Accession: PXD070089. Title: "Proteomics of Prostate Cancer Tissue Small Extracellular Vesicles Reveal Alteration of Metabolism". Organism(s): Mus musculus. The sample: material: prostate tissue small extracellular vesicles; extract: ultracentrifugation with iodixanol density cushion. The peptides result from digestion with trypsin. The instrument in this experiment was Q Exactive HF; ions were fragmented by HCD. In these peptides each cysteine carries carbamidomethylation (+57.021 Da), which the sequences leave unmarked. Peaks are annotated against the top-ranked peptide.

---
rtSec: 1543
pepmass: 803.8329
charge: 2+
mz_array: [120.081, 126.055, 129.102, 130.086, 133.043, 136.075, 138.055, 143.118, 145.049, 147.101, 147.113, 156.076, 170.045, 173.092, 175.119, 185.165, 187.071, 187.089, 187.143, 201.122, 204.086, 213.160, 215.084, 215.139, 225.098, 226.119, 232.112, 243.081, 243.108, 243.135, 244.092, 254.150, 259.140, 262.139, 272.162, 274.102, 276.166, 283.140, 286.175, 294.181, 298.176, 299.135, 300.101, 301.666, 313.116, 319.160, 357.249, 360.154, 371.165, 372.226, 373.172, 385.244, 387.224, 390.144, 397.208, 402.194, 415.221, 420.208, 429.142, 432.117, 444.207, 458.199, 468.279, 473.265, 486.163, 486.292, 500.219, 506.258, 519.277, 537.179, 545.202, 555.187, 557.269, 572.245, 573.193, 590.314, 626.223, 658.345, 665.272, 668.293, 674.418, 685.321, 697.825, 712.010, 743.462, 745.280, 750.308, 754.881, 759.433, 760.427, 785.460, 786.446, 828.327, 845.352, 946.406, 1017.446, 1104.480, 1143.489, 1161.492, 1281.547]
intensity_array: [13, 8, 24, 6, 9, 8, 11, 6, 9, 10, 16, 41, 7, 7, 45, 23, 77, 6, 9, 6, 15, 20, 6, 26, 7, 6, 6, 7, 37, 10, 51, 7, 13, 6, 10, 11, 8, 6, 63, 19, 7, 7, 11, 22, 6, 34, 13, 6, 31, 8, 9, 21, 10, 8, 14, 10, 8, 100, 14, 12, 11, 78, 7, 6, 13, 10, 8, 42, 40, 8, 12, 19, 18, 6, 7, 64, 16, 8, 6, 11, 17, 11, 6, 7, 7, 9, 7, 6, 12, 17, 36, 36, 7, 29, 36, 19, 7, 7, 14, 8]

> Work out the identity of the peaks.
y1 +H: 156.08
y2 +S: 243.11
y4 +GA: 371.17
y5 +S: 458.20
y6 +V: 557.27
y7 +Q: 685.32
y8 +C: 845.35
y9 +T: 946.41
y10 +A: 1017.45
y11 +S: 1104.48
y12 +G: 1161.49
y2-18: 225.10
y7-17: 668.29
y8-17: 828.33
y10-18^2+: 500.22
y12-18: 1143.49
y12-18^2+: 572.25
y14-18^2+: 665.27
a1: 133.04
a2: 232.11
int. GEG: 244.09
int. EGS: 274.10
int. TCQ: 390.14

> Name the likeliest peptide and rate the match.
CVGEGSATCQVSGASH
ID confidence: 0.99